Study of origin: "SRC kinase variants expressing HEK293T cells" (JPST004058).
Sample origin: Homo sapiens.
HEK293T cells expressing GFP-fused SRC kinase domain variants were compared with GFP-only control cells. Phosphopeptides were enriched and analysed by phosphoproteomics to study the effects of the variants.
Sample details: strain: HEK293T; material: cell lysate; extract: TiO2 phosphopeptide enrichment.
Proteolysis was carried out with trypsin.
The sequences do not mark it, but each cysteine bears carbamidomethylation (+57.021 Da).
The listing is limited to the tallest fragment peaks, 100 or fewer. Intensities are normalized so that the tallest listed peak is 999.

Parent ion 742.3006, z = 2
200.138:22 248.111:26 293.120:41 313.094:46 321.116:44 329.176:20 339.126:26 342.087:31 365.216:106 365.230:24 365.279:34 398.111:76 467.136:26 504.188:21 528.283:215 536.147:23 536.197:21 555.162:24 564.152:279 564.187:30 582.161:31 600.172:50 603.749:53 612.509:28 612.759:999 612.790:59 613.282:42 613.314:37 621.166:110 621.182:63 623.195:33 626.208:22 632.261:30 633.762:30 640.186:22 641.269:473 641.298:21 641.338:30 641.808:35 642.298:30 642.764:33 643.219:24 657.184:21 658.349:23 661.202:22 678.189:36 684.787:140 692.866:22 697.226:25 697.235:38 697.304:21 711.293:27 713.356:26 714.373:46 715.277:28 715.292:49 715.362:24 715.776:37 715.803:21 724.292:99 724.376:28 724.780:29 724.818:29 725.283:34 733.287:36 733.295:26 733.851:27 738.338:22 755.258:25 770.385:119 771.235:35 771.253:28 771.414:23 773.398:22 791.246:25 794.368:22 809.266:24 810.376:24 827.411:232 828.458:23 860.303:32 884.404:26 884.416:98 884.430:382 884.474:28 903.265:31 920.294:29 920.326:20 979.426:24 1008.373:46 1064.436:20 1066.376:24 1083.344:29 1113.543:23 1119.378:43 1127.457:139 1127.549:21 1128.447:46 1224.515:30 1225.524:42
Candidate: (+42.01)-MANS(+79.97)MNGRNPGGR
Assignment confidence: tentative, 60%
Alternative assignments: other (tentative, 40%)
Annotation:
827.411  y8
771.235  b6
733.295  precursor-H2O++
657.184  b5